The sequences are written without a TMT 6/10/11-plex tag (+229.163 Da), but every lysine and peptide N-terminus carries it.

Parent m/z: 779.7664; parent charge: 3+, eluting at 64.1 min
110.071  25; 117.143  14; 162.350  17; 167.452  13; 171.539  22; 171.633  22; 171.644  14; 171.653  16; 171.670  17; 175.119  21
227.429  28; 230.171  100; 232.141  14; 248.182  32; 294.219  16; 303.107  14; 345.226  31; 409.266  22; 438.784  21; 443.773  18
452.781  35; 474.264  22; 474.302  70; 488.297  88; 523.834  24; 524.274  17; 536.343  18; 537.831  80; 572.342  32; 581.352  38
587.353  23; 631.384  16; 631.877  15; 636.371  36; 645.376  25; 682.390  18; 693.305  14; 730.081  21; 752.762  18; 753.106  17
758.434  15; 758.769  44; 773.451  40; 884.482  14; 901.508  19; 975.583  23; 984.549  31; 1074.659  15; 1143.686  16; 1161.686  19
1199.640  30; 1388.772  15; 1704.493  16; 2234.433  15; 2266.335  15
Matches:
* KTESAVSQM(+15.99)QSVIELGR [0.99]
Calculated monoisotopic mass: 2336.2775 Da
Precursor error: -0.1 ppm
Matched intensity: 57%
Bond coverage: 14 of 16
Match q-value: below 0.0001
Interpreted peaks:
* 175.119 = y1
* 232.141 = y2
* 345.226 = y3
* 474.264 = y4
* 587.353 = y5
* 773.451 = y7
* 901.508 = y8
* 294.219 = b1++
* 409.266 = b3++
* 452.781 = b4++
* 975.583 = b5
* 488.297 = b5++
* 1074.659 = b6
* 537.831 = b6++
* 1161.686 = b7
* 581.352 = b7++
* 645.376 = b8++
* 884.482 = y8-NH3
* 984.549 = y9-CH4SO
* 1199.640 = y11-CH4SO
* 443.773 = b4-H2O++
* 1143.686 = b7-H2O
* 572.342 = b7-H2O++
* 636.371 = b8-H2O++
* 758.434 = prec-CH4SO+++
* 230.171 = tag ion

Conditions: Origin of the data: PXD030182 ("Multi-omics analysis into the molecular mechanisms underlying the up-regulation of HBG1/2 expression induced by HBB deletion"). The specimen is from Homo sapiens. Sample details: strain: HUDEP2; material: cells; mixed conditions: wild type and HBB knockout. Proteolytic enzyme: trypsin. The instrument in this experiment was LTQ Orbitrap; ions were fragmented by HCD.